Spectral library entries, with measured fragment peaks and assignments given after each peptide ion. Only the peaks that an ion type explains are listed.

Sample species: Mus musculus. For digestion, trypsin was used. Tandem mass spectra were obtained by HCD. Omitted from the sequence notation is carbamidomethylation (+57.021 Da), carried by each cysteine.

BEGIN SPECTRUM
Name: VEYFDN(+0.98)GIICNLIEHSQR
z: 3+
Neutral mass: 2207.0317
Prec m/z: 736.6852
          MZ    Rel. Int.   Annotation
     175.119           20           y1
     201.123          100           a2
     229.118           47           b2
     390.208            8           y3
     527.270           13           y4
     635.326           12       y10^2+
     656.311           22           y5
     720.376           19       y12^2+
     769.393           22           y6
     777.882           23       y13^2+
     835.402           23       y14^2+
     908.927           12       y15^2+
     996.519           14           y8
    1156.553           35           y9
    1269.634           19          y10
END SPECTRUM
Estimated confidence: high, 98%